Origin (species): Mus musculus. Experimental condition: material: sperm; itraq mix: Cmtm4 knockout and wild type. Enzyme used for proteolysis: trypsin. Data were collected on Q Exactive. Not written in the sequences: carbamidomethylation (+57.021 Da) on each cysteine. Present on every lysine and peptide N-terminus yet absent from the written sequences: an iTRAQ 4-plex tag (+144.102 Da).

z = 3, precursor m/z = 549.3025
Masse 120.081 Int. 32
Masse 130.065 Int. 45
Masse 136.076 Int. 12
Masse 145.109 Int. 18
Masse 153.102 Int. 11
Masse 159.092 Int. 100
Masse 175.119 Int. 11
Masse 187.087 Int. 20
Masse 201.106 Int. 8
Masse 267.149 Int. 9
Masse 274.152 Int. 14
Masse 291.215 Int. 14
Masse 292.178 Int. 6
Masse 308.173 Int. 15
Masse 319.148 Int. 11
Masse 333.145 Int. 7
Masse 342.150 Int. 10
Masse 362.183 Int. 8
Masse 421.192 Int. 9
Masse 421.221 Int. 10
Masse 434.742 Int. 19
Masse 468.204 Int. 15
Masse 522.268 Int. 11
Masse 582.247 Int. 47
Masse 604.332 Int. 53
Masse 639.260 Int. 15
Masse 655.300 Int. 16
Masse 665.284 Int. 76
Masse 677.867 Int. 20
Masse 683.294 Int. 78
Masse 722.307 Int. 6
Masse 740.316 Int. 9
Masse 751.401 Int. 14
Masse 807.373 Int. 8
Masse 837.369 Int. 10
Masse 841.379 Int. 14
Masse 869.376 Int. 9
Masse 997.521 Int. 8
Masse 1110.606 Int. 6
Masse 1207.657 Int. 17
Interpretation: FFPLEAWQIGK, carrying a sodium ion in place of a proton (+21.982 Da) at an undetermined site
Probability correct: 90%
Measured neutral mass: 1644.886 Da
Assigned peaks: 120.081 [Imm-F], 145.109 [whole tag], 159.092 [Imm-W], 291.215 [y1], 292.178 [b1], 604.332 [y9 2+], 677.867 [y10 2+], 997.521 [y7], 1110.606 [y8], 1207.657 [y9]